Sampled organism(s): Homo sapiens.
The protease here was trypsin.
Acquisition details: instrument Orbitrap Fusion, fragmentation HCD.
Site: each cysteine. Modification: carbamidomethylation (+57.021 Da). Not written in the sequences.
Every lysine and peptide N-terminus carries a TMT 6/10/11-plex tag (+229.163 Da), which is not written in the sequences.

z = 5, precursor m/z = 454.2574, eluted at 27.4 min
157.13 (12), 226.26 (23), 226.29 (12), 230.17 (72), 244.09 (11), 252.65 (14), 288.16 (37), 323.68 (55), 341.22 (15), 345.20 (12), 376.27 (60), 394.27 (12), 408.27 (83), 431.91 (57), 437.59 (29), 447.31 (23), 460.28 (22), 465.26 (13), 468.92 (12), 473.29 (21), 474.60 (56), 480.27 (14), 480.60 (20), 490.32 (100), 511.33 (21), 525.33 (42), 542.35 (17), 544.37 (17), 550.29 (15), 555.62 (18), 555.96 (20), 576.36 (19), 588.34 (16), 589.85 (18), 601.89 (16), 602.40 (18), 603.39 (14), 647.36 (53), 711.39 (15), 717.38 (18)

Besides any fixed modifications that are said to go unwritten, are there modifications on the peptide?
No modification to report.

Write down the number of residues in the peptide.
It has 13 residues.

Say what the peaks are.
490.32: y2, 408.27: b3++, 230.17: intact tag, 376.27: y1, 431.91: b7+++, 474.60: b8+++, 647.36: b7++, 525.33: b5++, 473.29: y2-NH3, 555.96: b10+++ isotope, 555.62: b10+++, 589.85: b6++, 711.39: b8++, 345.20: b1, 244.09: DQ internal

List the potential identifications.
DLKPHEDQQDINK (very high)

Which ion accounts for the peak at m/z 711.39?
Peak m/z 711.39 -> b8++: the first 8 residues (DLKPHEDQ), charge 2+.